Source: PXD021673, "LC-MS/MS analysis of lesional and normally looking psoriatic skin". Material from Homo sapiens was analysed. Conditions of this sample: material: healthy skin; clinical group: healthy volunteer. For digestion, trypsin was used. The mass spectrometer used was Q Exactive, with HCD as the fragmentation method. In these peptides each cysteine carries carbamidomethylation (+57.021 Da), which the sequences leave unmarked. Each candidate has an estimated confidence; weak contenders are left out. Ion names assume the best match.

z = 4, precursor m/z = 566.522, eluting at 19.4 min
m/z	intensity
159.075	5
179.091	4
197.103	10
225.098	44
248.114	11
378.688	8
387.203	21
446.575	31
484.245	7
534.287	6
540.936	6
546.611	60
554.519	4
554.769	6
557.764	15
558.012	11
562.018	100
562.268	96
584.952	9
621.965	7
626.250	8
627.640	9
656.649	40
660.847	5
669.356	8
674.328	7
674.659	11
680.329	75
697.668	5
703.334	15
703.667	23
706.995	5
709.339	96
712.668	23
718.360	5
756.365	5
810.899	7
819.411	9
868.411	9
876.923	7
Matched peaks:
y8^2	387.203
y10^2	484.245
y13^2	669.356
y13^3	446.575
y16^2	819.411
y16^3	546.611
y17^2	876.923
y17^3	584.952
y18^3	627.640
y19^3	656.649
y20^3	680.329
y21^3	709.339
b2	225.098
b6	626.250
y8-17	756.365
y8-17^2	378.688
y13-17^2	660.847
y14-17^2	718.360
y16-17^2	810.899
y17-17^2	868.411
a2	197.103
precursor-18^4	562.018
precursor-17^4	562.268
internal SA	159.075
Putative peptide: HSASQDGQDTIRGHPGSSRGGR
Confidence: probable
Molecular formula: C88H143N37O34
Monoisotopic mass: 2262.0598 Da
Explained intensity: 81%
Bond coverage: 9 of 21
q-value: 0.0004
Protein: Filaggrin (FLG, P20930)
Organism: Homo sapiens